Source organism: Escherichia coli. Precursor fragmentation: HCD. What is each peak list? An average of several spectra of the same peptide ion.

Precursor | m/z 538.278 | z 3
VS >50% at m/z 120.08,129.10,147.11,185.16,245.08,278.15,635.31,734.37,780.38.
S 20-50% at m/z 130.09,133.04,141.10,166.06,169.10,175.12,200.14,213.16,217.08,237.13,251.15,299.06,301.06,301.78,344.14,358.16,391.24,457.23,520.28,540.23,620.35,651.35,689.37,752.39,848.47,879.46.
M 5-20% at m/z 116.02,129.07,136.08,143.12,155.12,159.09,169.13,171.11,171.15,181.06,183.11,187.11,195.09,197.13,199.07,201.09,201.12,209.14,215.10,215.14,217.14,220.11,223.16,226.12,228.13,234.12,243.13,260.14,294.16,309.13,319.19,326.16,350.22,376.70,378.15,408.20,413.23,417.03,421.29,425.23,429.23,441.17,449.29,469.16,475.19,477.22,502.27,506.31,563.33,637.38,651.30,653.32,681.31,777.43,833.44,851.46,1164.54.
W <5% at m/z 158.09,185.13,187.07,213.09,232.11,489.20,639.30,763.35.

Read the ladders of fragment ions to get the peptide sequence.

The precursor has m/z 538.278 and charge 3+, which gives a neutral mass of 1611.812 Da.

y series (read from the C-terminus; start 19.018, water plus a proton):
y1 147.11: +128.09 = K
y2 278.15: +131.04 = M
y3 391.24: +113.09 = L/I
y4 520.28: +129.04 = E
y5 635.31: +115.03 = D
y6 734.37: +99.06 = V
y7 833.44: +99.07 = V
y(n) 1164.54: +331.10 = residues left unassigned
Remainder from the last y ion to MH+: 448.28 = residues left unassigned

b ions: N-terminus first, starting mass one proton (1.007):
b2 213.16: +212.15 = a gap that fits L/I + V (order open)
b4 449.29: +236.13 = a gap that fits H + V (order open)
b5 506.31: +57.02 = G
b6 563.33: +57.02 = G
b7 620.35: +57.02 = G
b(n) 780.38: +160.03 = a gap that fits C + G (order open)
b(n) 879.46: +99.08 = V

Reading, N- to C-terminus: <212.15><236.13>GGG<160.03>VVDELMK (unresolved stretches are given as masses). L is written for L/I.

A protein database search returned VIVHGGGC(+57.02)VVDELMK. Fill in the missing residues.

VI weighs 212.152, for the gap of 212.15.
VH weighs 236.127, for the gap of 236.13.
C(+57.02) weighs 160.031, for the gap of 160.03.
The peptide's calculated mass is 1611.811 Da.

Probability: 99%
Peaks accounted for: 147.11: y1; 278.15: y2; 391.24: y3; 520.28: y4; 635.31: y5; 734.37: y6; 833.44: y7; 1164.54: y11; 651.30: y12 2+; 213.16: b2; 449.29: b4; 506.31: b5; 563.33: b6; 620.35: b7; 780.38: b8; 879.46: b9; 129.10: y1-H2O; 130.09: y1-NH3; 260.14: y2-H2O; 502.27: y4-H2O; 185.16: a2; 421.29: a4; 752.39: a8; 851.46: a9; 294.16: internal-VHG; 309.13: internal-HGGG; 344.14: internal-VDE; 350.22: internal-IVH; 358.16: internal-DEL; 457.23: internal-VDEL; 489.20: internal-DELM; 133.04: immonium C(cam)